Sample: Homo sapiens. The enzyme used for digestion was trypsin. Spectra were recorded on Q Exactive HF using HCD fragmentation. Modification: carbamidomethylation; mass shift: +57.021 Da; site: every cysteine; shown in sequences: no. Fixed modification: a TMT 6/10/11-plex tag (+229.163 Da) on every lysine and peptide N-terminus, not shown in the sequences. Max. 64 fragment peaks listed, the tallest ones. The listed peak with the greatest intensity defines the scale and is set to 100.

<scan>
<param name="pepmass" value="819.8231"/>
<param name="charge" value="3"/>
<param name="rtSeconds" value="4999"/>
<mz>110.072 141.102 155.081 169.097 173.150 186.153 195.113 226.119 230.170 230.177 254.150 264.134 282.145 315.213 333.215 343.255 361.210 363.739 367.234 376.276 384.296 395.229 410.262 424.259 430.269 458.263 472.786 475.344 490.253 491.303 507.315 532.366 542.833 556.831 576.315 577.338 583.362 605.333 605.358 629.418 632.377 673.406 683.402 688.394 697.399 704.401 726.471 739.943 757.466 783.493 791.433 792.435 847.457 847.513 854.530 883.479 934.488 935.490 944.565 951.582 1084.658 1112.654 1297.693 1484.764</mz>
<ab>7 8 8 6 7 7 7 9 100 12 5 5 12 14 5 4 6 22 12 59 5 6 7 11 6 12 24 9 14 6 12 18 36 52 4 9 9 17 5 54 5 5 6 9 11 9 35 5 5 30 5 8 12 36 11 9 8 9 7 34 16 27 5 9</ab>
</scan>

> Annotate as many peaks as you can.
230.17 cleaved tag, 376.28 y1, 629.42 y4, 556.83 b6^2, 847.51 b3, 726.47 y5, 951.58 y8, 783.49 y6, 1112.65 b6, 472.79 b4^2, 363.74 y5^2, 532.37 y3, 1084.66 a6, 490.25 b2, 315.21 y4^2, 282.15 int PPS, 424.26 b3^2, 697.40 b9^2, 854.53 y7, 688.39 b9-H2O^2, 475.34 y2, 226.12 int PAG, 155.08 int GP, 141.10 int PA-CO, 195.11 int PP, 944.57 b4, 361.21 b1, 395.23 int PPSL, 169.10 int PA, 254.15 int PGV, 264.13 int PPS-H2O, 605.36 b7^2, 673.41 y12^2, 333.22 a1

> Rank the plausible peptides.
{"MEKPPAPPSLPAGPPGVK": "confident"}

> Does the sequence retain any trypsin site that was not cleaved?
Missed cleavages: none.

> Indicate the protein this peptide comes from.
Splicing factor 3A subunit 2 (SF3A2, Q15428), residues 214 to 231.

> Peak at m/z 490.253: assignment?
You are looking at b2 at m/z 490.253, which corresponds to the first 2 residues (ME), charge 1+.